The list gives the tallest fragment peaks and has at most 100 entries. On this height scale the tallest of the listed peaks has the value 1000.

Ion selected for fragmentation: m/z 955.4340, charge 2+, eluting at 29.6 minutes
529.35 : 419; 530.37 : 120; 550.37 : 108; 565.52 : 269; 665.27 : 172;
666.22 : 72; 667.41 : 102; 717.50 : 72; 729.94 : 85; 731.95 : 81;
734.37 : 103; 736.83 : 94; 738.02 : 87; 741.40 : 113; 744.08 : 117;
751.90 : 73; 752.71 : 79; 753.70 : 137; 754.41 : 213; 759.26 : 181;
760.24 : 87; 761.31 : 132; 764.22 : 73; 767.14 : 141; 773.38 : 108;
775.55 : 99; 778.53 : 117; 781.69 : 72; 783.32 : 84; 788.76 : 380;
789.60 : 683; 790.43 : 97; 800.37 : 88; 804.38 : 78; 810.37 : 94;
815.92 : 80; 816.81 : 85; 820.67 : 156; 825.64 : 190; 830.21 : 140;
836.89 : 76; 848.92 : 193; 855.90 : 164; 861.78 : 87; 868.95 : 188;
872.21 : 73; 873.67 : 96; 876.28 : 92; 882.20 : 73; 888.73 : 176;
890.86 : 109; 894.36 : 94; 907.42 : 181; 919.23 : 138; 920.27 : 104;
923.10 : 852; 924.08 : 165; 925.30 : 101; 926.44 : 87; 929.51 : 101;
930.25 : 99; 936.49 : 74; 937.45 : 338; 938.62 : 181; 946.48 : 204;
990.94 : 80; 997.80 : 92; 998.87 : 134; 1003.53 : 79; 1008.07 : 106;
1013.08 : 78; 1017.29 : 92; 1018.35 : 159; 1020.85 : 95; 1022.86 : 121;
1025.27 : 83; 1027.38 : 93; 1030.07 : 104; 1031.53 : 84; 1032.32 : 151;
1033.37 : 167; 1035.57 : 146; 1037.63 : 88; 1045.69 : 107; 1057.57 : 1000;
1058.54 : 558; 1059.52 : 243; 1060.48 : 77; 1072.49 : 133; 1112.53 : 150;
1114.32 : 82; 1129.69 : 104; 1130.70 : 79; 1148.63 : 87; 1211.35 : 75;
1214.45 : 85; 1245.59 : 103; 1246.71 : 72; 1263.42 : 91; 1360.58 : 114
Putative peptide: AQADFNDLQELDQQM(+15.99)K, 99%
Modified residues: oxidation on M15
Theoretical neutral mass: 1908.8524 Da
Mass error: +0.6 ppm
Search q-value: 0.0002
From protein: Spectrin alpha, erythrocytic 1 (SPTA1, F6ZK25)
Position in protein: 2084-2099
Taxon: Equus caballus
Neutral mass: 1908.853 Da
Order taken from the database: A1-N6, Q13-K16
Matched peaks: 550.37 -> y4, 665.27 -> y5, 778.53 -> y6, 907.42 -> y7, 1035.57 -> y8, 1148.63 -> y9, 1263.42 -> y10, 1003.53 -> b9, 1245.59 -> b11, 1360.58 -> b12, 734.37 -> a7, 946.48 -> precursor-H2O++, 666.22 -> y5 iso1

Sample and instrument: The sample was sourced from Equus caballus. Proteolytic enzyme: trypsin. Recorded on Orbitrap Fusion. Fragment masses are of low resolution, good to about 0.5 m/z.